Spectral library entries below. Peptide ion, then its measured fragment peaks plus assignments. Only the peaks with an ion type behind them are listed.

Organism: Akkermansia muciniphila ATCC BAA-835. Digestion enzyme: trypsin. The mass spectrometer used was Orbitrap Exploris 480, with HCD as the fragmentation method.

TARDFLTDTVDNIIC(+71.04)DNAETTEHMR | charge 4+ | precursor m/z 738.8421
175.119(33) "y1"
200.139(24) "internal-NI-CO"
217.082(21) "internal-TD"
228.134(26) "internal-NI"
230.077(44) "internal-DN"
306.159(19) "y2"
343.161(35) "internal-DNI"
443.216(29) "y3"
502.246(35) "b9-H2O^2"
511.252(43) "b9^2"
572.262(21) "y4"
591.290(24) "b5"
673.309(30) "y5"
689.277(100) "y11^2"
704.374(84) "b6"
731.860(23) "b13^2"
745.822(98) "y12^2"
774.351(54) "y6"
805.421(49) "b7"
903.397(52) "y7"
916.897(38) "y15^2"
920.447(65) "b8"
974.430(29) "y8"
1003.485(46) "b9-H2O"
1021.493(59) "b9"
1088.472(38) "y9"
1120.564(19) "b10"
1203.499(51) "y10"
1235.580(23) "b11"
1349.643(28) "b12"
1377.554(59) "y11"
Estimated confidence: fairly confident

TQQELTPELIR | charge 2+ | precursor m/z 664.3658
101.071(13) "immonium Q"
175.119(10) "y1"
202.118(5) "a2"
212.103(7) "b2-H2O"
213.086(3) "b2-NH3"
227.103(4) "internal-PE"
230.113(58) "b2"
240.098(7) "internal-QE-H2O"
257.124(2) "internal-QQ"
258.109(11) "internal-QE"
288.203(4) "y2"
314.194(5) "y5^2"
341.145(6) "b3-NH3"
353.182(2) "internal-QEL-H2O"
358.172(13) "b3"
371.194(5) "internal-QEL"
401.287(6) "y3"
459.221(2) "a4"
469.203(2) "b4-H2O"
470.188(4) "b4-NH3"
487.215(13) "b4"
530.326(2) "y4"
540.805(23) "y9-H2O^2"
572.302(2) "a5"
583.274(3) "b5-NH3"
600.297(3) "b5"
604.835(10) "y10-H2O^2"
610.356(5) "y5-NH3"
627.382(85) "y5"
655.356(3) "prec-H2O^2"
728.429(65) "y6"
823.507(2) "y7-H2O"
841.514(60) "y7"
952.542(5) "y8-H2O"
970.557(62) "y8"
1080.604(9) "y9-H2O"
1081.591(19) "y9-NH3"
1098.615(100) "y9"
1209.649(6) "y10-NH3"
Estimated confidence: confident

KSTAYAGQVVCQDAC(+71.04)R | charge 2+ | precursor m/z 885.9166
101.107(3) "a1"
136.075(5) "immonium Y"
175.119(9) "y1"
198.124(7) "b2-H2O"
216.134(6) "b2"
242.114(5) "internal-STA-H2O"
260.124(3) "internal-STA"
299.170(4) "b3-H2O"
317.181(3) "b3"
336.157(5) "internal-TAY"
349.166(5) "y2"
360.223(4) "a4"
370.208(5) "b4-H2O"
388.219(14) "b4"
407.193(4) "internal-TAYA"
420.202(33) "y3"
423.188(3) "internal-STAY"
523.286(11) "a5"
533.270(9) "b5-H2O"
535.229(6) "y4"
551.282(18) "b5"
594.324(8) "a6"
604.313(6) "b6-H2O"
622.320(26) "b6"
663.288(7) "y5"
679.343(6) "b7"
766.297(40) "y6"
790.380(4) "b8-NH3"
807.400(14) "b8"
865.365(46) "y7"
876.913(23) "prec-H2O^2"
877.408(38) "prec-NH3^2"
906.474(18) "b9"
964.433(38) "y8"
1005.539(11) "b10"
1075.468(4) "y9-NH3"
1092.491(19) "y9"
1132.486(4) "y10-NH3"
1149.513(100) "y10"
1203.523(4) "y11-NH3"
1220.552(87) "y11"
1351.625(9) "b13"
1383.615(50) "y12"
1454.648(19) "y13"
1555.695(11) "y14"
1642.740(17) "y15"
Estimated confidence: fairly confident

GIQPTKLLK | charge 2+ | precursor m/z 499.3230
101.071(50) "immonium Q"
129.102(25) "y1-H2O"
130.086(8) "y1-NH3"
143.118(67) "a2"
147.113(12) "y1"
171.113(25) "b2"
199.107(4) "internal-PT"
299.171(10) "b3"
327.203(9) "internal-PTK"
373.281(5) "y3"
405.266(37) "y7-H2O^2"
405.759(48) "y7-NH3^2"
440.287(13) "internal-PTKL"
501.372(4) "y4"
553.371(14) "internal-PTKLL"
602.427(5) "y5"
699.476(100) "y6"
738.449(5) "b7"
809.522(8) "y7-H2O"
810.510(31) "y7-NH3"
827.535(9) "y7"
Estimated confidence: confident